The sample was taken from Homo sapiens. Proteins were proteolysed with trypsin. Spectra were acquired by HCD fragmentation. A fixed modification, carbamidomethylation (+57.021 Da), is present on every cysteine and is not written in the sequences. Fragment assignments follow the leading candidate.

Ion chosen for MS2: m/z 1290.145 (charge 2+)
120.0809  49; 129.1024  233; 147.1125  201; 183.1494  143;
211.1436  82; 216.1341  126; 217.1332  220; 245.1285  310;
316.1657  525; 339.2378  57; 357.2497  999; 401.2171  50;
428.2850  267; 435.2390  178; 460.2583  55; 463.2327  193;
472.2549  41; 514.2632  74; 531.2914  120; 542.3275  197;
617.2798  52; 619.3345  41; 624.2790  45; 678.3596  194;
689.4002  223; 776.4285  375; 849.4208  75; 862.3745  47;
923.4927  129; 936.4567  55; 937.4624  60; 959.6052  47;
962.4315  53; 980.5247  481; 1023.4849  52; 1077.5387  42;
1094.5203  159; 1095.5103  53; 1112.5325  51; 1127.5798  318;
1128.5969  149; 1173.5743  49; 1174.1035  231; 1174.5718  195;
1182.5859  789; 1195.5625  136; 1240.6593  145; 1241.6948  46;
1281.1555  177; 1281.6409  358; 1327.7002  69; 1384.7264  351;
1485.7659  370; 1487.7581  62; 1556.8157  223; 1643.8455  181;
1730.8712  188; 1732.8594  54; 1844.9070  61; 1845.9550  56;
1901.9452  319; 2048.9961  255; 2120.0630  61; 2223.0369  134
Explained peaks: Imm-F at 120.0809; y1-H2O at 129.1024; y1 at 147.1125; int PL-CO at 183.1494; int PL at 211.1436; b2 at 216.1341; int PF-CO at 217.1332; int PF at 245.1285; int PFA at 316.1657; y3-H2O at 339.2378; y3 at 357.2497; y4 at 428.2850; b4 at 460.2583; int PFAF at 463.2327; b5-NH3 at 514.2632; b5 at 531.2914; y5 at 542.3275; b6 at 678.3596; y6 at 689.4002; y7 at 776.4285; b8 at 849.4208; y8 at 923.4927; b9 at 936.4567; b9 M+1 at 937.4624; y9 at 980.5247; b10 at 1023.4849; b11 at 1094.5203; y10 at 1127.5798; y23-H2O^2+ at 1173.5743; y23^2+ at 1182.5859; b12 at 1195.5625; y11 at 1240.6593; prec-H2O^2+ at 1281.1555; prec-NH3^2+ at 1281.6409; y12 at 1327.7002; y13 at 1384.7264; y14 at 1485.7659; y15 at 1556.8157; y16 at 1643.8455; y17 at 1730.8712; y18 at 1844.9070; y19 at 1901.9452; y20 at 2048.9961; y21 at 2120.0630; b22 at 2223.0369
Rank 1: SKPFAFGNSSATGSLFGFSFNAPLK [99%]
Modified residues: none | Chemical formula: C121H175N29O34 | Intensity explained: 87% | Bonds covered: 21 of 24 | Precursor neutral mass: 2578.275 Da